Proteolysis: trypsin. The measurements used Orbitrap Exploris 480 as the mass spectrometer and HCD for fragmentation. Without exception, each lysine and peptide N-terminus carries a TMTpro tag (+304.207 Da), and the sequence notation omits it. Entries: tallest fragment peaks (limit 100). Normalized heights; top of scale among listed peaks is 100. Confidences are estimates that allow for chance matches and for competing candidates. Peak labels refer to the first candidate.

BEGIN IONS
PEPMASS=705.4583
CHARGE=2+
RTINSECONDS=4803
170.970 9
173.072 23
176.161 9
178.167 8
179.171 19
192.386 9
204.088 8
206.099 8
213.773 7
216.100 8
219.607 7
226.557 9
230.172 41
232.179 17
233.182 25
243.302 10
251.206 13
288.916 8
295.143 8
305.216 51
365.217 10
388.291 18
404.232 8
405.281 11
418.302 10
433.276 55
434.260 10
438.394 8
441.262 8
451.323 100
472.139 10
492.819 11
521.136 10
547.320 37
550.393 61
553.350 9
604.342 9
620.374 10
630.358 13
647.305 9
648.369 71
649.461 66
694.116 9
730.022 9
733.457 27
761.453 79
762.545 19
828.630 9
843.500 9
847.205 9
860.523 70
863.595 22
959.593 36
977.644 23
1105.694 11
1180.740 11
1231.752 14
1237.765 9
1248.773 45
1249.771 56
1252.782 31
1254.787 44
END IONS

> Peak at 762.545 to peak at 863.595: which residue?
Spacing 101.050 -> threonine (T), residue mass 101.048.

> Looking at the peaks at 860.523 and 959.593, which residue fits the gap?
The two peaks differ by 99.070; this matches valine (V), residue mass 99.068.

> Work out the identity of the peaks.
{"NT internal": 216.10, "tag ion": 305.22, "a1": 405.28, "b1": 433.28, "y1": 451.32, "b2": 547.32, "y2": 550.39, "a3": 620.37, "b3-H2O": 630.36, "b3": 648.37, "y3": 649.46, "a4": 733.46, "b4": 761.45, "y4": 762.55, "b5-NH3": 843.50, "b5": 860.52, "y5": 863.60, "b6": 959.59, "y6": 977.64}

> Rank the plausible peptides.
1. QNTIVVK: high

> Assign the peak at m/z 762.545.
The peak at m/z 762.545 belongs to y4, i.e. the last 4 residues (IVVK), charge 1+.

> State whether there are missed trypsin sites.
Zero.

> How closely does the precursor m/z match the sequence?
With a calculated m/z of 705.4522, the error comes to +8.6 ppm.

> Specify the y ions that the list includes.
y1, y2, y3, y4, y5 and y6.